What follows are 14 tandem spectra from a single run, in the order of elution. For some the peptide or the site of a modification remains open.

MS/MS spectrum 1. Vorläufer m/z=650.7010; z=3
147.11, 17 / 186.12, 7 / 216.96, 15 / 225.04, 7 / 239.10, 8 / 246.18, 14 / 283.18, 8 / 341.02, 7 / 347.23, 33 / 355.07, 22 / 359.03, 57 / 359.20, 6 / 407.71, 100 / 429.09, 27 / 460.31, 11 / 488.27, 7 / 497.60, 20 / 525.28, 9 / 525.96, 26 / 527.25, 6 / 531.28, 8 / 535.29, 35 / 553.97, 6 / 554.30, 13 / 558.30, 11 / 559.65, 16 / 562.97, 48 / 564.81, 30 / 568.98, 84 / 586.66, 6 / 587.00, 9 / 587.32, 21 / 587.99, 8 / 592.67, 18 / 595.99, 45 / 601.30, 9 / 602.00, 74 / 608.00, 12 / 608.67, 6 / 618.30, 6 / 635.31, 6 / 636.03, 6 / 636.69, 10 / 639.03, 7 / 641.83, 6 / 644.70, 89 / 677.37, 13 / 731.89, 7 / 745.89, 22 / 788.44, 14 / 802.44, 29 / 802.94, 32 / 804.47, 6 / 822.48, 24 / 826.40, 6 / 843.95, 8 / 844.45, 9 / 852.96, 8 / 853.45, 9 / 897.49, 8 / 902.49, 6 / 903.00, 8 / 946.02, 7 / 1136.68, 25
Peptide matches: {"RAVSREDSVKPGAHLTVK": "good"}
Fragment assignments: {"y1": 147.11, "y2": 246.18, "int KPG": 283.18, "y3": 347.23, "b7^2": 407.71, "y4": 460.31, "b10^2": 564.81, "precursor-H2O^3": 644.70, "b13^2": 677.37, "b14^2": 745.89, "b15^2": 802.44, "b15^2 M+1": 802.94, "y8-H2O": 804.47, "y8": 822.48, "b16-H2O^2": 843.95, "b16-NH3^2": 844.45, "b16^2": 852.96, "y17^2": 897.49, "b17^2": 902.49, "b17^2 M+1": 903.00, "y11": 1136.68}

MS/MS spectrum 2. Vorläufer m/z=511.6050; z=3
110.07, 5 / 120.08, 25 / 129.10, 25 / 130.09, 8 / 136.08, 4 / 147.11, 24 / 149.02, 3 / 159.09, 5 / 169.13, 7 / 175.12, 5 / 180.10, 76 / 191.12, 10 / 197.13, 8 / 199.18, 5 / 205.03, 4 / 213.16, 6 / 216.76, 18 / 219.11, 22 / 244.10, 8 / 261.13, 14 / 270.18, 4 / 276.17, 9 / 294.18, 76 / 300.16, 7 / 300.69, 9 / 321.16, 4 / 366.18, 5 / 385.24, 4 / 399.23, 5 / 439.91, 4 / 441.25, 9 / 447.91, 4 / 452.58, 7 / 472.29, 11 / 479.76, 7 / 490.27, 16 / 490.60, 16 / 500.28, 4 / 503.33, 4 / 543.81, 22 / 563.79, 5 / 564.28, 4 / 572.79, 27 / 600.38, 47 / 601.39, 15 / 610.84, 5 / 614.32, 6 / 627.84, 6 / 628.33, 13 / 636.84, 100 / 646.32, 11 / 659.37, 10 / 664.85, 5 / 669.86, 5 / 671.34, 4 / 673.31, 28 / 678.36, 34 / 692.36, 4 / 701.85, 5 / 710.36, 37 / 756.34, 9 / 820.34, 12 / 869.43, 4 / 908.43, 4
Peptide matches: {"IM[Oxidation]WSQRDPSLRK": "firm"}
Fragment assignments: {"y1-H2O": 129.10, "y1-NH3": 130.09, "y1": 147.11, "immonium W": 159.09, "b2-CH4SO": 197.13, "b2": 261.13, "y5^2": 300.69, "precursor-CH4SO^3": 490.27, "precursor-CH4SO^3 M+1": 490.60, "y8^2": 500.28, "y4": 503.33, "y9^2": 543.81, "y5": 600.38, "y10-H2O^2": 627.84, "y10-NH3^2": 628.33, "y10^2": 636.84, "y11-CH4SO^2": 678.36, "y11-NH3^2": 701.85, "y11^2": 710.36, "b7-CH4SO": 869.43}

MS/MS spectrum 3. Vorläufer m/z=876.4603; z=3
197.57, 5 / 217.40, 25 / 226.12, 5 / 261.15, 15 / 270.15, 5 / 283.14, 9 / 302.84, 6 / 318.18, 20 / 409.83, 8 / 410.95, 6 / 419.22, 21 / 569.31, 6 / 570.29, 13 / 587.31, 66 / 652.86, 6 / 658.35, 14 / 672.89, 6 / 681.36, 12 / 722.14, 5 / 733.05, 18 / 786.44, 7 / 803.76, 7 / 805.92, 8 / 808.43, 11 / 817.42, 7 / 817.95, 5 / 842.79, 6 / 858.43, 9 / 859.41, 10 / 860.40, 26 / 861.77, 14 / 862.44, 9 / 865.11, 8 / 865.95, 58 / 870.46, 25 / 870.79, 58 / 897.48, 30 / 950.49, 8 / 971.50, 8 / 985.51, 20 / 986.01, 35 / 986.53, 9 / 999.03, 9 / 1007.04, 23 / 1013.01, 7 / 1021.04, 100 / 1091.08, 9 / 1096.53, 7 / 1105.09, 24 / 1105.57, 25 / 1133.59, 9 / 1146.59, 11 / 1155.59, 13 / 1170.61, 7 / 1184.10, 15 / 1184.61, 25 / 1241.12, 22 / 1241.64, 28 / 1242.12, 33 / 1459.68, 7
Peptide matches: {"TTIDRAKPVWYAGRDPAAAPATGNK": "good"}
From protein: 2-oxoglutarate dehydrogenase complex component E1 (Ogdh, Q60597)
Fragment assignments: {"y2": 261.15, "int PAT": 270.15, "y3": 318.18, "y4": 419.22, "b5-NH3": 570.29, "b5": 587.31, "b6": 658.35, "b7": 786.44, "b14^2": 808.43, "b15^2": 865.95, "precursor-H2O^3": 870.46, "precursor-NH3^3": 870.79, "y10": 897.48, "b18^2": 985.51, "b18^2 M+1": 986.01, "b19^2": 1021.04, "b21^2": 1105.09, "b22-H2O^2": 1146.59, "b22^2": 1155.59, "b23^2": 1184.10, "b24^2": 1241.12}

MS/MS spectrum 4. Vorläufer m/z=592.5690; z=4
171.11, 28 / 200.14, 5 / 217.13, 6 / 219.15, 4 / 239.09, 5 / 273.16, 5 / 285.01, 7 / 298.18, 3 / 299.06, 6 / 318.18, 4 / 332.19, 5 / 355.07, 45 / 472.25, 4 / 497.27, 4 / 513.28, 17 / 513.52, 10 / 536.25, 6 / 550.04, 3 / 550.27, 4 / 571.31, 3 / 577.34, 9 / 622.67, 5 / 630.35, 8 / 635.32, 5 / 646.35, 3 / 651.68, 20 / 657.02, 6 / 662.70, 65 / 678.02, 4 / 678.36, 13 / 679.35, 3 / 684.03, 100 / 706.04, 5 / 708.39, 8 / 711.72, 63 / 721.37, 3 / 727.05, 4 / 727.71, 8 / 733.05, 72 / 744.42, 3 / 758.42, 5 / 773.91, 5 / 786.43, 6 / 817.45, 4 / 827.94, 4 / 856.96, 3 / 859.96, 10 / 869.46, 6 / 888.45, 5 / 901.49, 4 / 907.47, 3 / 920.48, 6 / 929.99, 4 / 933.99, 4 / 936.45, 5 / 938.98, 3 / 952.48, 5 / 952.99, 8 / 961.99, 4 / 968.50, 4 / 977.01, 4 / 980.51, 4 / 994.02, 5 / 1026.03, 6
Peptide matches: {"AVFPSIVGRPRHQGVMVGM[Oxidation]GQK": "good"}
Fragment assignments: {"b2": 171.11, "int PSI": 298.18, "b3": 318.18, "y3": 332.19, "y5-CH4SO": 472.25, "y19^4": 513.28, "y19^4 M+1": 513.52, "y5": 536.25, "y20^4": 550.04, "y17^3": 622.67, "b18^3": 630.35, "y6": 635.32, "y18^3": 651.68, "b19^3": 679.35, "y19^3": 684.03, "y20^3": 733.05, "y18-NH3^2": 968.50, "y18^2": 977.01}

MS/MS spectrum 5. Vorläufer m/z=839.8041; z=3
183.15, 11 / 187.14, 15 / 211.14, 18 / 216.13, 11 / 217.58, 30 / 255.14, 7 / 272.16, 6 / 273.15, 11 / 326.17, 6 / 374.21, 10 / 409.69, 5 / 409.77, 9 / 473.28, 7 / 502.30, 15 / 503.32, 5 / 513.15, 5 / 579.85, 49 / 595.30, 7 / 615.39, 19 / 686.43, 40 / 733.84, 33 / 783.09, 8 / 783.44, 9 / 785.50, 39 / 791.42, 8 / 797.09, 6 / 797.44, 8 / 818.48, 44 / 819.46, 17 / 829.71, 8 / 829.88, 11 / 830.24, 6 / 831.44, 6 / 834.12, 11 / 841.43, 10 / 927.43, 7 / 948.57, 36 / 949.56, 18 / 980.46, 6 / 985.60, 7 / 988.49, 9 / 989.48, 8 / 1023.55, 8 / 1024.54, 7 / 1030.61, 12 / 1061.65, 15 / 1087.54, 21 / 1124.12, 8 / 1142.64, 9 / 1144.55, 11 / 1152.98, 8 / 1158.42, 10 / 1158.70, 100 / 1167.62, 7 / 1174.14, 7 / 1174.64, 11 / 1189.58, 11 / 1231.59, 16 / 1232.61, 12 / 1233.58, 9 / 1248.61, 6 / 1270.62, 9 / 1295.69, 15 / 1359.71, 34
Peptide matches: {"AVTEM[Oxidation]NGRIVGSKPLYVALAQRK": "firm"}
From protein: Polyadenylate-binding protein (Pabpc4, Q6PHQ9)
Fragment assignments: {"int PL-CO": 183.15, "int PL": 211.14, "int SK": 216.13, "int GSK-H2O": 255.14, "b3": 272.16, "int GSK": 273.15, "int PLY": 374.21, "y4": 502.30, "y10^2": 579.85, "y5": 615.39, "y6": 686.43, "y7": 785.50, "precursor-CH4SO^3": 818.48, "precursor-NH3^3": 834.12, "y8": 948.57, "y18^2": 985.60, "b9": 988.49, "b10-CH4SO": 1023.55, "y9": 1061.65, "b10": 1087.54, "y10": 1158.70, "b12-CH4SO": 1167.62, "y21^2": 1174.14, "y21^2 M+1": 1174.64, "b12": 1231.59, "b13": 1359.71}

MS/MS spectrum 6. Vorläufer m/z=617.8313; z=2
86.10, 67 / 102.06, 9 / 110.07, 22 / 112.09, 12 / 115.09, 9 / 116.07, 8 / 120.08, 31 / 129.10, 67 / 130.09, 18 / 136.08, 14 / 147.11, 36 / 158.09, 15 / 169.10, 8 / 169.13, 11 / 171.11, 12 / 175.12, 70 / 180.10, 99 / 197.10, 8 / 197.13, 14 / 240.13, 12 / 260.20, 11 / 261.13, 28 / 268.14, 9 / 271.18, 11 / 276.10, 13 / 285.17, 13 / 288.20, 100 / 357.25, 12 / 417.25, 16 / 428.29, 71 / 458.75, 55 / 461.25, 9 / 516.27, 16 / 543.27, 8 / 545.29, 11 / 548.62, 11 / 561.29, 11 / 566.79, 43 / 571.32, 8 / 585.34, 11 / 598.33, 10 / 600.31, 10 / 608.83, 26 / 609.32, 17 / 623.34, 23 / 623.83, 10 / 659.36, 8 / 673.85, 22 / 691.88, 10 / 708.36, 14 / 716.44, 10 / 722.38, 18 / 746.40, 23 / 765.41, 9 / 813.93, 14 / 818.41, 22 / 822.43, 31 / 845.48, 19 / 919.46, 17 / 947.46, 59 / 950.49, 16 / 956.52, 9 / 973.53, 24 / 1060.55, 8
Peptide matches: {"AGRGFSLEELR": "firm"}
From protein: Large ribosomal subunit protein eL13 (Rpl13, P47963)
Fragment assignments: {"immonium L/I": 86.10, "immonium E": 102.06, "immonium R-NH3": 112.09, "immonium F": 120.08, "y1-NH3": 158.09, "y1": 175.12, "b3-NH3": 268.14, "y2-NH3": 271.18, "b3": 285.17, "y2": 288.20, "y3": 417.25, "y9-NH3^2": 545.29, "precursor-H2O^2": 608.83, "precursor-NH3^2": 609.32, "y6": 746.40, "b8": 818.41, "a9": 919.46, "b9": 947.46, "y8": 950.49}

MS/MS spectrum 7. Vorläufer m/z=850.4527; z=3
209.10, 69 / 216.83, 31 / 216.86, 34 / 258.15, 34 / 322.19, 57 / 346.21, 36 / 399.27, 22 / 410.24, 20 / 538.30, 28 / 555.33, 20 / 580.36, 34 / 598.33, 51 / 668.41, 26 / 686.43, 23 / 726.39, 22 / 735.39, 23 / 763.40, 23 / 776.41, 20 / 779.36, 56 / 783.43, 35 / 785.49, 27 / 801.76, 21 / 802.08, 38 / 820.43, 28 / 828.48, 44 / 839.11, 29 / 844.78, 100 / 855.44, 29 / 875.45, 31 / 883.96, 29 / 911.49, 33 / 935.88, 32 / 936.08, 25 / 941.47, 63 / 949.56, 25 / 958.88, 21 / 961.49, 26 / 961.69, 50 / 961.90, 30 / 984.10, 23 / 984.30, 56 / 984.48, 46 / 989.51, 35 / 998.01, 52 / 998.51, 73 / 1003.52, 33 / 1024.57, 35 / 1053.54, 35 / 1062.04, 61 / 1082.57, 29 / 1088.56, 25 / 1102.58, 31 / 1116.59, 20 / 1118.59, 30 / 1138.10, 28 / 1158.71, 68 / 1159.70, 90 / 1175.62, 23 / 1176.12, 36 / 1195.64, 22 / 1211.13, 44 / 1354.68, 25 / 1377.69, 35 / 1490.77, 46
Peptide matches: {"KANLQIDQINTDLNLERSHAQK": "firm"}
From protein: Myosin-9 (Myh9, Q8VDD5)
Fragment assignments: {"int HA": 209.10, "y2-NH3": 258.15, "y3": 346.21, "b4-NH3": 410.24, "b5-NH3": 538.30, "b5": 555.33, "y10^2": 598.33, "b6": 668.41, "y6": 726.39, "y13^2": 763.40, "b7": 783.43, "precursor-NH3^3": 844.78, "y7": 855.44, "y15-NH3^2": 875.45, "y15^2": 883.96, "b8": 911.49, "y16^2": 941.47, "y17-NH3^2": 989.51, "y17^2": 998.01, "y17^2 M+1": 998.51, "b9": 1024.57, "y18-NH3^2": 1053.54, "y18^2": 1062.04, "y9": 1082.57, "b19^2": 1102.58, "y19^2": 1118.59, "b20^2": 1138.10, "y20^2": 1175.62, "y20^2 M+1": 1176.12, "y10": 1195.64, "y21^2": 1211.13, "b12": 1354.68}

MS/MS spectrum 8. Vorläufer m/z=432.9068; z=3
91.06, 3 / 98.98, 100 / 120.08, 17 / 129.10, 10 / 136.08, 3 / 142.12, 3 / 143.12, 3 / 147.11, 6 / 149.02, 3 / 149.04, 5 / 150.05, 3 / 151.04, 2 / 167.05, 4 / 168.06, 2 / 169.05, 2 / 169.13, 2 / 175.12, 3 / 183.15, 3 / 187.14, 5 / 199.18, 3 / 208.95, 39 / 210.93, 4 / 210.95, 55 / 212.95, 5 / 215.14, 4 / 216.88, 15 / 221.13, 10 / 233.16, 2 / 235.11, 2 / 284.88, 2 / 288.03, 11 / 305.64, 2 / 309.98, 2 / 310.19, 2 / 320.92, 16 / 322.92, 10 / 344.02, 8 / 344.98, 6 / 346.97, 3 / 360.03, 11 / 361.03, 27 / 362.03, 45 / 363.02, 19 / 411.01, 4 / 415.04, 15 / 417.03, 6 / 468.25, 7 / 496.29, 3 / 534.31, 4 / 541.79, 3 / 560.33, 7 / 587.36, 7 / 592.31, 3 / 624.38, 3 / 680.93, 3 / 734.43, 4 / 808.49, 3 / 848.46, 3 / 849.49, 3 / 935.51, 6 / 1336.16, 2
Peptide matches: {"LTFSNFGNLRK": "good"}
From protein: Liprin-beta-1 (Ppfibp1, Q8C8U0)
Fragment assignments: {"immonium F": 120.08, "y1-H2O": 129.10, "y1": 147.11, "a2": 187.14, "b2": 215.14, "y8^2": 468.25, "y9^2": 541.79, "y5": 587.36, "y10^2": 592.31, "y6": 734.43, "y7": 848.46, "y8": 935.51}

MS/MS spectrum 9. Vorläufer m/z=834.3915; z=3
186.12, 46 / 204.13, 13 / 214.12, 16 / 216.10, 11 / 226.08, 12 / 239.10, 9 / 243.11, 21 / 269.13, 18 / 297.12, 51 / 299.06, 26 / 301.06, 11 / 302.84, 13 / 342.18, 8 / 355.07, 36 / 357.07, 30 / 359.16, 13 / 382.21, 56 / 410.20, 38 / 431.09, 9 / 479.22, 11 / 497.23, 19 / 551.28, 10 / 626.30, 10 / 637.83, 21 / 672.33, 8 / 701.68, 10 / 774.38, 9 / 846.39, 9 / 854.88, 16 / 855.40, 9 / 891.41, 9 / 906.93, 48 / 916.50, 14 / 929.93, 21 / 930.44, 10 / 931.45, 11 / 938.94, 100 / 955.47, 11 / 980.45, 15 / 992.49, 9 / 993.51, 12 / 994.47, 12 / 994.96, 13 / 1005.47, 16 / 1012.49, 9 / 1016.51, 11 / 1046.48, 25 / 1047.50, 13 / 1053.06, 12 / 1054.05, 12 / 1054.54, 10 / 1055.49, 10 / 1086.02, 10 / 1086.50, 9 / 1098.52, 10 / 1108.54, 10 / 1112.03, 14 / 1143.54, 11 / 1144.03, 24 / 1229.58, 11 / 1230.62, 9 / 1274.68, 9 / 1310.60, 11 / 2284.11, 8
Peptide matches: {"[Gln->pyro-Glu]-QNAISQPASGSTFSHHSMVSM[Oxidation]LGK": "fair", "[Gln->pyro-Glu]-QNAISQPASGSTFSHHSM[Oxidation]VSMLGK": "speculative"}
The site of the modification is ambiguous.
Fragment assignments for the leading candidate: {"y2-H2O": 186.12, "y2": 204.13, "int ASG": 216.10, "b2": 226.08, "a3": 269.13, "b3": 297.12, "a4": 382.21, "b4": 410.20, "b5-H2O": 479.22, "b5": 497.23, "y5": 551.28, "y16-NH3^2": 846.39, "y16^2": 854.88, "y18-CH4SO^2": 906.93, "y18-H2O^2": 929.93, "y18^2": 938.94, "y19-NH3^2": 994.47, "y20^2": 1046.48, "y11": 1229.58}

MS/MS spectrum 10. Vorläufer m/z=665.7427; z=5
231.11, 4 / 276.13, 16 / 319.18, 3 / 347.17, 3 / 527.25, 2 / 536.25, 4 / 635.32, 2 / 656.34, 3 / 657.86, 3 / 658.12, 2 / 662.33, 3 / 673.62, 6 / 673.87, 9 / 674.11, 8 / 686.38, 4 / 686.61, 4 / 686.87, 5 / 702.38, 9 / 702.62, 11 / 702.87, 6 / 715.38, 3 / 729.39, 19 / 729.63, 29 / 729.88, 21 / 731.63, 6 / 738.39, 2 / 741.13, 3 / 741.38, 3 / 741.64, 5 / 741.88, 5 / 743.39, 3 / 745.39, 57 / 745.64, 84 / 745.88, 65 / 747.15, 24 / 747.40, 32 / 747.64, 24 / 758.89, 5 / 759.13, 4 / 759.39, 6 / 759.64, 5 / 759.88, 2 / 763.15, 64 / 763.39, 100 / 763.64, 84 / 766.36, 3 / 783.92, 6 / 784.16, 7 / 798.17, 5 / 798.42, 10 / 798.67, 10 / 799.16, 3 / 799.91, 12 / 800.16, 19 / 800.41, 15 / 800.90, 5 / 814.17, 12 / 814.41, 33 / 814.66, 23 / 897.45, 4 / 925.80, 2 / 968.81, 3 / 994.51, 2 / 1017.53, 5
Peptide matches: {"AGFAGDDAPRAVFPSIVGRPRHQGVMVGM[Oxidation]GQK": "tentative"}
Fragment assignments: {"b3": 276.13, "a4": 319.18, "b4": 347.17, "y5": 536.25, "y6": 635.32, "precursor-NH3^5": 662.33, "y7": 766.36, "b26^3": 897.45}

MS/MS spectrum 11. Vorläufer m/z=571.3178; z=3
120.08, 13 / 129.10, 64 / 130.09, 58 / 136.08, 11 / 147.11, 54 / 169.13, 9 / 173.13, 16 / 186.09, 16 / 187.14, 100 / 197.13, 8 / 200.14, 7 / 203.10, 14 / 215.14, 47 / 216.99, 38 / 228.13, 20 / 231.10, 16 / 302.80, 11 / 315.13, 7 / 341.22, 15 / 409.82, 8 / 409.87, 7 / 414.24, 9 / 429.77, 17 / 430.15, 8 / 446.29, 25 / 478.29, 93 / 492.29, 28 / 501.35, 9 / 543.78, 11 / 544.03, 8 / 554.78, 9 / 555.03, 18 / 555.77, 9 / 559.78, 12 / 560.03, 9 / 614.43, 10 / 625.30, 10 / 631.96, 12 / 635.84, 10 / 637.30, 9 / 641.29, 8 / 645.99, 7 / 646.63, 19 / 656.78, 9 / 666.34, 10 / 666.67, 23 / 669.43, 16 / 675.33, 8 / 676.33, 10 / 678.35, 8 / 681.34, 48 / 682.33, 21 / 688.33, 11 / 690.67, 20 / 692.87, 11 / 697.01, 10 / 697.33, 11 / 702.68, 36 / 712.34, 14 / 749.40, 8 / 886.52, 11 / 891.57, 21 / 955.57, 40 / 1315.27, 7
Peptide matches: {"TLINAEDPPM[Oxidation]IVVRK": "firm"}
From protein: Ras GTPase-activating-like protein IQGAP1 (Iqgap1, Q9JKF1)
Fragment assignments: {"y1-H2O": 129.10, "y1-NH3": 130.09, "y1": 147.11, "a2": 187.14, "b2-H2O": 197.13, "b2": 215.14, "int NAE": 315.13, "int LIN": 341.22, "y7^2": 429.77, "int NAED": 430.15, "y8-CH4SO^2": 446.29, "y8^2": 478.29, "y4": 501.35, "y5": 614.43, "y11^2": 635.84, "y12^2": 692.87, "y13^2": 749.40, "y8-CH4SO": 891.57, "y8": 955.57}

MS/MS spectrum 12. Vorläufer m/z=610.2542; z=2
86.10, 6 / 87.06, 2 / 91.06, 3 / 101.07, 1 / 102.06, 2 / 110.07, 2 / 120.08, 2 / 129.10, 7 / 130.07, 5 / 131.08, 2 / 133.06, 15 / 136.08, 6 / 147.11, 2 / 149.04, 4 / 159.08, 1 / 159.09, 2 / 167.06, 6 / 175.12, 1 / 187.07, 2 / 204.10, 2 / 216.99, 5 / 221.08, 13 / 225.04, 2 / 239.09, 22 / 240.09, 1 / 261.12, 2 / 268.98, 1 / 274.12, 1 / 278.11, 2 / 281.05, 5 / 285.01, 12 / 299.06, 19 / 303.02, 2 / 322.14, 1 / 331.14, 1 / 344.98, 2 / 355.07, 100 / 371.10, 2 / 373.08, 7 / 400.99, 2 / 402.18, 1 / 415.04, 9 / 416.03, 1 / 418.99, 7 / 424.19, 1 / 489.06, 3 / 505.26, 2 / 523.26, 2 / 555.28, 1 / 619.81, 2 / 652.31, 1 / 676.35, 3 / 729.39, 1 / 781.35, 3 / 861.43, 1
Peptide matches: {"SAYNSYSWGAN": "good"}
From protein: Ubiquitin-associated protein 2-like (Ubap2l, Q80X50)
Fragment assignments: {"immonium N": 87.06, "a2": 131.08, "y1": 133.06, "immonium Y": 136.08, "b2": 159.08, "immonium W": 159.09, "y2-NH3": 187.07, "y2": 204.10, "y3": 261.12, "b3": 322.14}
Looks chimeric with: HSQAVEELADQLEQTK (3+), giving y1 147.11, b4 424.19, y4 505.26, b5 523.26, b6 652.31, b7 781.35, y7 861.43

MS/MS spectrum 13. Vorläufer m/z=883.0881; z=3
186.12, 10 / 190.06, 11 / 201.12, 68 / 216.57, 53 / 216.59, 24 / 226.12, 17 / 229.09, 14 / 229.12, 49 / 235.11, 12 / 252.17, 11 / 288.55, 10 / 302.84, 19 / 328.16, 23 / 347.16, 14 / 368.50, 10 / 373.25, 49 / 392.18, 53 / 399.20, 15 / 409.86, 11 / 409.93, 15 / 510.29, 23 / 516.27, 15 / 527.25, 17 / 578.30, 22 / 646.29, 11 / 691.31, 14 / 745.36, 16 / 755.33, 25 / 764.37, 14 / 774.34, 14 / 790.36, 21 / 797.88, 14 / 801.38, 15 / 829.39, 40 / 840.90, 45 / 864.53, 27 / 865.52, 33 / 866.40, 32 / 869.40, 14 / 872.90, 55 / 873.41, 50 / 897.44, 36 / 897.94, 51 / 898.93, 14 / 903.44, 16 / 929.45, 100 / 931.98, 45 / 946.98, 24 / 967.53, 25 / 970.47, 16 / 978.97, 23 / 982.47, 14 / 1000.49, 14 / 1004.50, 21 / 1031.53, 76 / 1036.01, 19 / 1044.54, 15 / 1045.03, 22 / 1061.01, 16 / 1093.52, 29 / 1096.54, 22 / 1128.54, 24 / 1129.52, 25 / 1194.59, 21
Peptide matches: {"DLYANNVLSGGTTM[Oxidation]YPGIADRM[Oxidation]QK": "good"}
Fragment assignments: {"a2": 201.12, "b2": 229.12, "int NNV": 328.16, "b3": 392.18, "int ANNV": 399.20, "y9^2": 516.27, "y4": 578.30, "b6": 691.31, "y6": 764.37, "b7": 790.36, "y15^2": 829.39, "y16-CH4SO^2": 840.90, "y16^2": 872.90, "y17-CH4SO^2": 897.44, "y17-CH4SO^2 M+1": 897.94, "y17^2": 929.45, "y18-CH4SO^2": 946.98, "y9-CH4SO": 967.53, "y18-NH3^2": 970.47, "y18^2": 978.97, "y9": 1031.53, "y19^2": 1036.01, "y21-CH4SO^2": 1096.54, "y21^2": 1128.54, "y10": 1194.59}

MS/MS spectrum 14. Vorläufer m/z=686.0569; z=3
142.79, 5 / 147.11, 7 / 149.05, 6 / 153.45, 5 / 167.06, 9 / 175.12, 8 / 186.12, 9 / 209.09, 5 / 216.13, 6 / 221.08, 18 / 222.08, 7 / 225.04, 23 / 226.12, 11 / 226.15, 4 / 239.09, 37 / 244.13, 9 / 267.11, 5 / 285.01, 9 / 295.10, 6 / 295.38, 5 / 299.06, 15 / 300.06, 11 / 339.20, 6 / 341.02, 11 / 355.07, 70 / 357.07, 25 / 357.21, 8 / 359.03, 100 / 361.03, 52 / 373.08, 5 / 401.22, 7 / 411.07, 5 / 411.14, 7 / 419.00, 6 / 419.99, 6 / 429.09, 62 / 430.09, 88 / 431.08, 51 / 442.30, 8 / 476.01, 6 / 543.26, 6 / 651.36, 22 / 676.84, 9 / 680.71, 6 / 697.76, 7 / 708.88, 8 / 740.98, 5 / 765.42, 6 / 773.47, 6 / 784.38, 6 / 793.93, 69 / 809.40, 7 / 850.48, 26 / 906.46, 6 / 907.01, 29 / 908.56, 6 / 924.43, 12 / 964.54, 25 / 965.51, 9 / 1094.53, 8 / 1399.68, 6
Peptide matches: {"KDLIGIDNLVTPGREFIR": "good"}
From protein: FERM, ARHGEF and pleckstrin domain-containing protein 1 (Farp1, F8VPU2)
Fragment assignments: {"y1": 175.12, "a2": 216.13, "b2-H2O": 226.12, "b2": 244.13, "b3-H2O": 339.20, "b3": 357.21, "y11^2": 651.36, "y12^2": 708.88, "y13^2": 765.42, "y14^2": 793.93, "y15^2": 850.48, "y16^2": 907.01, "y17^2": 964.54}

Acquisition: The sample was obtained from Mus musculus. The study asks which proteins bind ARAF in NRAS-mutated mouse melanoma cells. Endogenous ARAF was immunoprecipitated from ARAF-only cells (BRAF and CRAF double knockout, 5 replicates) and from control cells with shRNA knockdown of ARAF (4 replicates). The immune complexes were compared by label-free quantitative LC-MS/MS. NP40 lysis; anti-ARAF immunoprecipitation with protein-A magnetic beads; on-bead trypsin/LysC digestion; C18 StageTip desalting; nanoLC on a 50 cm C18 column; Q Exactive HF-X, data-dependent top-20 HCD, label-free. Conditions of this sample: strain: NRAS-mutated mouse melanoma cells; material: cultured melanoma cells; medium: HAM F-12 with 10% fetal bovine serum; extract: anti-ARAF immunoprecipitation, on-bead tryptic digest. Protease for the digest: trypsin. Fragment spectra were generated by HCD and measured on Q Exactive HF-X.